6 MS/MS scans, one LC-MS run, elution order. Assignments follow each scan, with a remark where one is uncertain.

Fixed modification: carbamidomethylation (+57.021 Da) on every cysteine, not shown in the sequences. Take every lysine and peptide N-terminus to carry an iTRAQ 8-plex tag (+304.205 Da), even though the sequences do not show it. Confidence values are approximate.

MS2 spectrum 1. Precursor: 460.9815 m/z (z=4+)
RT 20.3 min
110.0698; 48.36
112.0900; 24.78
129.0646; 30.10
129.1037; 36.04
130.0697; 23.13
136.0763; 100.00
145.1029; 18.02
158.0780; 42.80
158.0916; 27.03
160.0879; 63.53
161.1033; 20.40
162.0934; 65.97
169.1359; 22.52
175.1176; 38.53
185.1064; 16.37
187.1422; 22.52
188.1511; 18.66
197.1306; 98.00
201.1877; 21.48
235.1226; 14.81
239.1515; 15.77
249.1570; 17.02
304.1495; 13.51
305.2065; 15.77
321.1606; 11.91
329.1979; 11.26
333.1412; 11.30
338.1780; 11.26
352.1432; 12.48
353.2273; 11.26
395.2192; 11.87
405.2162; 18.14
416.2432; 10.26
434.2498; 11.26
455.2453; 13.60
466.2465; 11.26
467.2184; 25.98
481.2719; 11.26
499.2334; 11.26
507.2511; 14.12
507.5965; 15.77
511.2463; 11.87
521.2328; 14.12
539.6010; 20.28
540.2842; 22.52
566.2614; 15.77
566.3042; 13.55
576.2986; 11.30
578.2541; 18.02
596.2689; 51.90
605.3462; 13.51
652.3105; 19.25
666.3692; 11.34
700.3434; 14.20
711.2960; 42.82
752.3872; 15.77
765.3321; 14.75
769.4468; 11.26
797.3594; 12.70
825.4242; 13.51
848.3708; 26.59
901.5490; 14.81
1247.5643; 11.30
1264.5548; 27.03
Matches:
#1 QTYYRQTEEYR: 55%
Explained peaks: 175.1176 [y_1] | 338.1780 [y_2] | 467.2184 [y_3] | 596.2689 [y_4] | 752.3872 [b_9++] | 158.0916 [y_1-NH3] | 321.1606 [y_2-NH3] | 578.2541 [y_4-H2O] | 136.0763 [imm(Y)]

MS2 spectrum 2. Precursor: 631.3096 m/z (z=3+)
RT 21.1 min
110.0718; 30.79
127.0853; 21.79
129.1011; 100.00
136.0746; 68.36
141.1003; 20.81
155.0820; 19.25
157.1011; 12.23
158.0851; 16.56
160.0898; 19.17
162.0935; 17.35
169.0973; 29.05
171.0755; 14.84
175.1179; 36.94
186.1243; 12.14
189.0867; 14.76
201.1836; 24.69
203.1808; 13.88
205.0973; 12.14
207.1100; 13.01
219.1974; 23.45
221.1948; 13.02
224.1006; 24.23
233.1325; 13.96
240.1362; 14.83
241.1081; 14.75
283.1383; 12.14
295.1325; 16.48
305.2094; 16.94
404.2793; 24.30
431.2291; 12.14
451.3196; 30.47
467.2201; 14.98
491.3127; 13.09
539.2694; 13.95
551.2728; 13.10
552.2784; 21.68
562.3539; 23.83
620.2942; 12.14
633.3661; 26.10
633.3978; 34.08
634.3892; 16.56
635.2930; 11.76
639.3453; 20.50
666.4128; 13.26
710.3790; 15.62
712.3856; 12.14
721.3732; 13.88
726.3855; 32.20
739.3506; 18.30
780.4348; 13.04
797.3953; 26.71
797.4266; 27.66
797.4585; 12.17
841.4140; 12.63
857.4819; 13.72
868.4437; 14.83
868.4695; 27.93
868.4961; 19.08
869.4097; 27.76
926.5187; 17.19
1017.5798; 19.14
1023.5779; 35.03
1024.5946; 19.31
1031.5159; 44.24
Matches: no confident match

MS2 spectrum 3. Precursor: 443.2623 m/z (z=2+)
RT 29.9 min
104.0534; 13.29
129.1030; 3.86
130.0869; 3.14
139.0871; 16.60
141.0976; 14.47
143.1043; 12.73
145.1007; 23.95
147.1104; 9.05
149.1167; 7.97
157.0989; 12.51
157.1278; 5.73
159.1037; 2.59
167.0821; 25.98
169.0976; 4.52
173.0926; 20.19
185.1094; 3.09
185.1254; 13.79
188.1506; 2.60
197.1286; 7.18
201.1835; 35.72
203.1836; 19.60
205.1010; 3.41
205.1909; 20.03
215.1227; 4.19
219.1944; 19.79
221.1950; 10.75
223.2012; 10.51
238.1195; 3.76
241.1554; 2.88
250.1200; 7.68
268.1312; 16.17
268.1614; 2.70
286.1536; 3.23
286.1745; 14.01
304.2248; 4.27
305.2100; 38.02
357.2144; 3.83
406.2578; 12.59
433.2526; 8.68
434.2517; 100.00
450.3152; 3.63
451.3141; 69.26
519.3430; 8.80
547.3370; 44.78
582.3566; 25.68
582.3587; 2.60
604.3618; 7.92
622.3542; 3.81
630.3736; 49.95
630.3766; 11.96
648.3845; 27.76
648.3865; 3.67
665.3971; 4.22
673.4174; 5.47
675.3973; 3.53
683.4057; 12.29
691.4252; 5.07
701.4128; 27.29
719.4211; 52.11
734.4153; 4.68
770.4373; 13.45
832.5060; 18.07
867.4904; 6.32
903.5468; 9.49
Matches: none found

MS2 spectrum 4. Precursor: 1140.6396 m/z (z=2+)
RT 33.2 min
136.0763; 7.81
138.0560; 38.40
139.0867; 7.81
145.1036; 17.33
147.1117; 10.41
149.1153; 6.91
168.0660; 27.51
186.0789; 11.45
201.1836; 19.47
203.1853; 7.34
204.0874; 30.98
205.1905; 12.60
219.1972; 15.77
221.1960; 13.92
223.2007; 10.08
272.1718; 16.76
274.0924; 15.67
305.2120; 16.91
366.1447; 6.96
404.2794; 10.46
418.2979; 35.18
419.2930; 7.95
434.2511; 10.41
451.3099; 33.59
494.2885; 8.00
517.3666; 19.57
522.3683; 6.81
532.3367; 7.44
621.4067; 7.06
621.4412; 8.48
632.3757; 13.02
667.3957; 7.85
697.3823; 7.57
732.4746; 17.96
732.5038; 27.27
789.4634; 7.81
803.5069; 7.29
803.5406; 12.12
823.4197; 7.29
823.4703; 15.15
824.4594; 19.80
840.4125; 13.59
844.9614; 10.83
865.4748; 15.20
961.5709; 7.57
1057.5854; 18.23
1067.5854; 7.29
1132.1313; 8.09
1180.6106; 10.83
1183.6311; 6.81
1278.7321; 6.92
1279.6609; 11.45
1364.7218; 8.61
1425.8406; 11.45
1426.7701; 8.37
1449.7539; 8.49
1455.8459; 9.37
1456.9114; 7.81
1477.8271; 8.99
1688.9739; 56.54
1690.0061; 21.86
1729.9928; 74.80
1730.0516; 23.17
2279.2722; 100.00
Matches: unknown

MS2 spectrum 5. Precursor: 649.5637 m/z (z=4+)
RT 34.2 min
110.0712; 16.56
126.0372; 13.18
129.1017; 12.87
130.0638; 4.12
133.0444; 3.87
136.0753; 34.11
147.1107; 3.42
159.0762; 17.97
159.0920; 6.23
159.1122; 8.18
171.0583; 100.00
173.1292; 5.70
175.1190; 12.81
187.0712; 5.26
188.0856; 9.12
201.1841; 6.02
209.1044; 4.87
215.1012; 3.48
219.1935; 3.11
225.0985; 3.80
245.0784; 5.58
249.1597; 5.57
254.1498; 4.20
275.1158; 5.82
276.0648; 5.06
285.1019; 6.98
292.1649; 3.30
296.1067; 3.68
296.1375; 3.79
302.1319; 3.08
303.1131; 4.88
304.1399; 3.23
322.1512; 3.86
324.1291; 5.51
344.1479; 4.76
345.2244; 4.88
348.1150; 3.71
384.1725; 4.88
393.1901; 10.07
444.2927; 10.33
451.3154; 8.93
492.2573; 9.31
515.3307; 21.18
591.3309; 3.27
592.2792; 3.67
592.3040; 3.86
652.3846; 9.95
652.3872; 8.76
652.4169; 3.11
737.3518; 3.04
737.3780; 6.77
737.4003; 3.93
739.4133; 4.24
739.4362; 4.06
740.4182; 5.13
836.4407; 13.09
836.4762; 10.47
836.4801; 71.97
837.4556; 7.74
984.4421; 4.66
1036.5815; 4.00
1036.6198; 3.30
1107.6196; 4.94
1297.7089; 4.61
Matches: not identified

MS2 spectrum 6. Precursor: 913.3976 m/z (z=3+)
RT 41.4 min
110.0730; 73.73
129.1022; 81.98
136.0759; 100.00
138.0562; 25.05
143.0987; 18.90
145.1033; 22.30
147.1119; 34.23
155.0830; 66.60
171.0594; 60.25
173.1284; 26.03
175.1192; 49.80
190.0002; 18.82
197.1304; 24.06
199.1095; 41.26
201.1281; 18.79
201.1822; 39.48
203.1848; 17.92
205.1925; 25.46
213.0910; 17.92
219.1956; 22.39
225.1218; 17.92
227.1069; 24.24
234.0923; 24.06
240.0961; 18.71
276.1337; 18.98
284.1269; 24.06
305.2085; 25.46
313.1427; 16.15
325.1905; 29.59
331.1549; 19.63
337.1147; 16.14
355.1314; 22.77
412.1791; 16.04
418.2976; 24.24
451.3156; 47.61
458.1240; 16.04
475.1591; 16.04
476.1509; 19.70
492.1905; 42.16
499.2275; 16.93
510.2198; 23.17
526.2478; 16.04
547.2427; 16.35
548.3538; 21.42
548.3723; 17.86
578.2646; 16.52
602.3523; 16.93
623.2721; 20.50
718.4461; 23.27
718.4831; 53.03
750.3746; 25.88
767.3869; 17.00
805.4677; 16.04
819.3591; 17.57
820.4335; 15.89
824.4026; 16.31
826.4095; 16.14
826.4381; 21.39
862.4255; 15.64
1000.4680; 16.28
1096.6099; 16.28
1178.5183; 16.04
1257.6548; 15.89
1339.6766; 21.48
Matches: no peptide assigned

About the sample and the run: The biological material was derived from Felis catus. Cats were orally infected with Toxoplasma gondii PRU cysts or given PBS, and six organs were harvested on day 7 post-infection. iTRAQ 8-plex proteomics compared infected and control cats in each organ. The sample: time: 7 days post-infection. The digest was prepared with trypsin. Spectra from TripleTOF 5600.